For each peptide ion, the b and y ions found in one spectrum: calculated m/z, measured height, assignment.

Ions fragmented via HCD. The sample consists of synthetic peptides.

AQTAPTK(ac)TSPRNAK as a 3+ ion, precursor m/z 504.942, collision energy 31
147.113 1 y(1)
200.103 18 b(2)
301.151 4 b(3)
472.270 4 y(8)++
522.793 8 y(9)++
571.320 100 y(10)++
585.347 5 y(5)
606.838 19 y(11)++
657.362 21 y(12)++
672.379 6 y(6)
773.426 10 y(7)
943.532 5 y(8)
1044.580 4 y(9)
1141.632 5 y(10)

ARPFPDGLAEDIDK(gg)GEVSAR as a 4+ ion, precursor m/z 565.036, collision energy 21
175.119 3 y(1)
333.188 14 y(3)
342.677 3 b(6)++
371.188 7 b(7)++
427.730 30 b(8)++
430.733 5 y(7)++
432.257 16 y(4)
463.248 20 b(9)++
468.564 10 y(12)+++
472.267 18 b(4)
488.246 7 y(8)++
525.265 3 y(14)+++
527.769 8 b(10)++
544.788 12 y(9)++
561.299 6 y(5)
585.283 6 b(11)++
595.959 6 y(16)+++
602.302 28 y(10)++
618.321 15 y(6)
666.823 50 y(11)++
684.346 10 b(6)
702.342 100 y(12)++
741.368 30 b(7)
758.884 4 y(13)++
787.394 11 y(14)++
844.908 8 y(15)++
848.918 6 b(15)++
854.452 17 b(8)
913.439 9 b(16)++
925.489 4 b(9)
975.485 3 y(8)

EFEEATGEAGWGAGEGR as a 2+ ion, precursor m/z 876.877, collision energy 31
175.119 6 y(1)
232.140 24 y(2)
277.118 30 b(2)
361.183 4 y(3)
406.161 22 b(3)
418.204 24 y(4)
535.203 7 b(4)
546.263 62 y(6)
574.260 3 y(12)++
606.241 7 b(5)
707.288 2 b(6)
732.342 23 y(7)
764.310 3 b(7)
789.364 72 y(8)
860.401 73 y(9)
893.352 2 b(8)
964.389 1 b(9)
989.444 25 y(10)
1046.465 100 y(11)
1147.513 94 y(12)
1218.550 51 y(13)
1347.592 26 y(14)
1476.635 12 y(15)

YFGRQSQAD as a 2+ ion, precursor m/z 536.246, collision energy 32
134.045 18 y(1)
205.082 20 y(2)
311.139 11 b(2)
333.140 2 y(3)
370.180 5 b(6)++
434.209 5 b(7)++
524.262 7 b(4)
652.320 7 b(5)
704.332 16 y(6)
739.352 14 b(6)
761.354 100 y(7)
867.411 31 b(7)
908.422 37 y(8)
938.448 3 b(8)

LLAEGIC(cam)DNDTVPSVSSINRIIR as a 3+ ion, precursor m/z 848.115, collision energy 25
227.175 30 b(2)
298.213 14 b(3)
427.255 13 b(4)
479.793 3 y(8)++
484.277 11 b(5)
597.361 13 b(6)
621.370 24 y(11)++
670.904 3 y(12)++
721.428 9 y(13)++
757.391 3 b(7)
778.941 7 y(14)++
835.963 16 y(15)++
893.476 24 y(16)++
973.492 100 y(17)++
1030.034 17 y(18)++
1058.544 60 y(19)++
1123.066 26 y(20)++
1158.584 44 y(21)++
1215.126 1 y(22)++
1301.604 1 b(12)

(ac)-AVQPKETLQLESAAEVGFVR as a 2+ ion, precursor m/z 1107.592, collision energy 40
175.119 100 y(1)
213.123 63 b(2)
274.187 10 y(2)
341.182 12 b(3)
421.256 6 y(3)
438.235 20 b(4)
478.277 30 y(4)
577.346 51 y(5)
706.388 11 y(6)
777.425 12 y(7)
796.420 7 b(7)
848.462 16 y(8)
935.495 62 y(9)
1064.537 48 y(10)
1177.621 58 y(11)
1305.680 38 y(12)
1418.764 24 y(13)
1519.812 32 y(14)
1648.854 15 y(15)
1874.002 11 y(17)

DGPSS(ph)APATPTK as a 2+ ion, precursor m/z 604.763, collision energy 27
147.113 7 y(1)
173.056 2 b(2)
248.160 5 y(2)
270.108 9 b(3)
307.679 3 y(6)++
345.213 86 y(3)
357.140 5 b(4)
446.261 14 y(4)
517.298 4 y(5)
518.739 100 y(10)++
547.250 38 y(11)++
614.351 83 y(6)
685.388 22 y(7)
852.386 18 y(8)
864.313 3 b(9)
939.418 7 y(9)
1036.471 2 y(10)

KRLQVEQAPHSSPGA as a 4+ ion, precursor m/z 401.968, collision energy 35
147.076 26 y(2)
244.129 9 y(3)
263.677 10 b(4)++
313.211 30 b(5)++
377.732 36 b(6)++
396.560 100 b(10)+++
425.570 70 b(11)+++
441.761 32 b(7)++
454.581 33 b(12)+++
477.280 52 b(8)++
525.806 43 b(9)++
526.346 33 b(4)
594.336 51 b(10)++
625.414 19 b(5)
637.852 23 b(11)++
681.368 35 b(12)++
754.457 22 b(6)
953.553 43 b(8)

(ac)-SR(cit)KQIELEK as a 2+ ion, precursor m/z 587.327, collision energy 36
147.113 100 y(1)
276.155 31 y(2)
389.239 29 y(3)
444.263 21 y(7)++
518.282 30 y(4)
543.289 6 b(4)
631.366 32 y(5)
759.425 38 y(6)
887.520 41 y(7)

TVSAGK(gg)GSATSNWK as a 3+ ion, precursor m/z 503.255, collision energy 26
147.113 3 y(1)
201.123 29 b(2)
288.155 2 b(3)
333.192 3 y(2)
447.235 2 y(3)
534.267 7 y(4)
546.775 8 y(9)++
575.286 29 y(10)++
588.286 1 b(12)++
610.805 8 y(11)++
635.315 12 y(5)
654.321 100 y(12)++
703.855 3 y(13)++
706.352 8 y(6)
793.384 5 y(7)
850.405 25 y(8)
1149.565 2 y(10)